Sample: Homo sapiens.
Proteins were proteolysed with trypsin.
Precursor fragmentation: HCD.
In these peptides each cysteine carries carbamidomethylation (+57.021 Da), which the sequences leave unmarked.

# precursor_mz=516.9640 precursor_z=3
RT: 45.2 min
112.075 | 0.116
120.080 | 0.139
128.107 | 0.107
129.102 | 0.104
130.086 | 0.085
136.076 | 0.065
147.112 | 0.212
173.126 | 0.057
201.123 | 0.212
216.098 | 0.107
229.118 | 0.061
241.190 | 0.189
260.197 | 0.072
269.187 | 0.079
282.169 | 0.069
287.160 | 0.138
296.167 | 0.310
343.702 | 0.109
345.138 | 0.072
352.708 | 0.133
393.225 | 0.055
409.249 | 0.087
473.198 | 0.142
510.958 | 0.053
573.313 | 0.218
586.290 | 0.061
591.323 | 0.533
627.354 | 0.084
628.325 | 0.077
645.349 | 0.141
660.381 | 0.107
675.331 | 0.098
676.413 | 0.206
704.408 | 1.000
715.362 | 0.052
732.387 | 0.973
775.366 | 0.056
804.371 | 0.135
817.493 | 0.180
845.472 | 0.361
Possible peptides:
1. [+42.0106]-PRPPTLLSQEQIK (99%)
Modifications: acetylation on the N-terminus
Mass error: +2.0 ppm
Species: Homo sapiens
Precursor neutral mass: 1547.870 Da
Residues whose order the peaks leave open: P1-R2, P4-T5, Q9-Q11
Ions assigned:
mz,ion
112.075,a1
129.102,y1-H2O
130.086,y1-NH3
147.112,y1
173.126,LS-CO internal
201.123,LS internal
216.098,SQ internal
260.197,y2
287.160,b5-H2O^2
296.167,b2
343.702,b6-H2O^2
345.138,SQE internal
352.708,b6^2
393.225,b3
409.249,b7^2
473.198,SQEQ internal
510.958,precursor-H2O^3
573.313,b5-H2O
591.323,b5
627.354,y11^2
628.325,y5-NH3
645.349,y5
676.413,a6
704.408,b6
715.362,y6-NH3
732.387,y6
817.493,b7
845.472,y7